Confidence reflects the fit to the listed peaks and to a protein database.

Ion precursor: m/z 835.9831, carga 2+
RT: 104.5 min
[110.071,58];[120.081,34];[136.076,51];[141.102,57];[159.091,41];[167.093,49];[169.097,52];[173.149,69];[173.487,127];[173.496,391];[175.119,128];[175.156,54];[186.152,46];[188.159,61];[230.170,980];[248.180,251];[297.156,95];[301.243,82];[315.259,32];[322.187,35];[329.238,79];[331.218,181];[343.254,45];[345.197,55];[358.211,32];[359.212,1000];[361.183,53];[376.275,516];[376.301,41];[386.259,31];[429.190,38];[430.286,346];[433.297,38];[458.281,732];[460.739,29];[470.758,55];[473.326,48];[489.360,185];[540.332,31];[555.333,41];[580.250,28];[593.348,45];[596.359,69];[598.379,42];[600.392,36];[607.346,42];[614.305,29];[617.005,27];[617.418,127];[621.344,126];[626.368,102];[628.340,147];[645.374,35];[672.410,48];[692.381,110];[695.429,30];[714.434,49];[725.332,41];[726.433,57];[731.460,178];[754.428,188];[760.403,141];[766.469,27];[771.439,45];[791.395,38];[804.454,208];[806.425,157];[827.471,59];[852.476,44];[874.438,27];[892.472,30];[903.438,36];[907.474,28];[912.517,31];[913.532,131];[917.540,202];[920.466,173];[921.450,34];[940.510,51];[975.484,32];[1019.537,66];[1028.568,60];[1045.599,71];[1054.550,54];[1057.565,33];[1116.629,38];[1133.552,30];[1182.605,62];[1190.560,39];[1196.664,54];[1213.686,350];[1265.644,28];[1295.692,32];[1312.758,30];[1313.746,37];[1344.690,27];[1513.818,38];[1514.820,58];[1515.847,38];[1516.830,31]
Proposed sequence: [TMT6plex]-EVPAQWNQLK[TMT6plex]
Reliability: 99%
Modified residues: a TMT 6/10/11-plex tag on the N-terminus and a TMT 6/10/11-plex tag on K10; Molecular formula: C71[13C]8H125N17[15N]2O20; Theoretical neutral mass: 1669.9557 Da; Matched intensity: 59%; Bonds covered: 9 of 9; Observed mass: 1669.952 Da; Order taken from the database: none
Peak assignments:
internal-PA-CO 141.102
imm W 159.091
internal-PA 169.097
intact tag 230.170
internal-PAQ 297.156
a1 331.218
b1 359.212
y1 376.275
internal-QWN 429.190
a2 430.286
b2 458.281
y2 489.360
b3 555.333
a4 598.379
y3-NH3 600.392
y8(2+) 607.346
y3 617.418
b4 626.368
y4-NH3 714.434
internal-PAQWNQ 725.332
a5 726.433
y4 731.460
b5 754.428
precursor-NH3(2+) 827.471
a6 912.517
y5 917.540
b6 940.510
y6-NH3 1028.568
y6 1045.599
b7 1054.550
y7 1116.629
b8 1182.605
y8-NH3 1196.664
y8 1213.686
b9 1295.692
y9 1312.758

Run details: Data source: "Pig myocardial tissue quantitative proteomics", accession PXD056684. In terms of species, the sample is from Sus scrofa domesticus. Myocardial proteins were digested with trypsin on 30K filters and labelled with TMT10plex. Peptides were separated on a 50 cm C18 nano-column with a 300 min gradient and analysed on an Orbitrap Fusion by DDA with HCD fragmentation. Sample conditions: strain: Large White; material: myocardial tissue. Digested with trypsin. Mass spectrometer Orbitrap Fusion, fragmentation HCD.